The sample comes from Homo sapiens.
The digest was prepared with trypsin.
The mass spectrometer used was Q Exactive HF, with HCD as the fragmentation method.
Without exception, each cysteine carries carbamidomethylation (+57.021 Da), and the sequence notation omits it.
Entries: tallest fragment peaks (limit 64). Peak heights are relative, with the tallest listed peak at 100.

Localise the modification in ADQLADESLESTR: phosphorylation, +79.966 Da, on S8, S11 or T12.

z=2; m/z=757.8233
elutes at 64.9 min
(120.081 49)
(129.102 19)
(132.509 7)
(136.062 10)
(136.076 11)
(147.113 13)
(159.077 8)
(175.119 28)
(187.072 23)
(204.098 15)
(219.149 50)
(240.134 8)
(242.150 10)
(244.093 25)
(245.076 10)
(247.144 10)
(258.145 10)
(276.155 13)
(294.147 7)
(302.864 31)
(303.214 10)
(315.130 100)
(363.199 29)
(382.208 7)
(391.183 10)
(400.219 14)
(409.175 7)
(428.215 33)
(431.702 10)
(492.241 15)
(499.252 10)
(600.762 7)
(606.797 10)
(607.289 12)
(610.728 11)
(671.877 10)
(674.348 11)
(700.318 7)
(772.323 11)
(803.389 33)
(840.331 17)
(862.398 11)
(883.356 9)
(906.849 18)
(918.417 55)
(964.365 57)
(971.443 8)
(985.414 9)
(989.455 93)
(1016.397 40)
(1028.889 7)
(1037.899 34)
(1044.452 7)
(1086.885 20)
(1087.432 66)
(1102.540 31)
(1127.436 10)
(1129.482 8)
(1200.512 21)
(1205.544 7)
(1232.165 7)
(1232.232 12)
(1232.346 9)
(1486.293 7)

Assigned site S8: ADQLADES(ph)LESTR. Agreement with y3 at 363.199 and y4 at 492.241 is found for S8 but not for S11. Ion evidence (y3 at 363.199 and y4 at 492.241) fits S8, not T12.

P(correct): 0.99
Marked peaks: 315.130 -> b3 | 989.455 -> y9-H3PO4 | 1087.432 -> y9 | 918.417 -> y8-H3PO4 | 1016.397 -> y8 | 428.215 -> b4 | 803.389 -> y7-H3PO4 | 1102.540 -> y10-H3PO4 | 363.199 -> y3 | 175.119 -> y1 | 244.093 -> internal DQ | 187.072 -> b2 | 1200.512 -> y10 | 492.241 -> y4 | 400.219 -> a4 | 674.348 -> y6-H3PO4 | 772.323 -> y6 | 242.150 -> internal QL | 499.252 -> b5 | 245.076 -> internal DE | 883.356 -> y7-H2O | 159.077 -> a2 | 600.762 -> y10++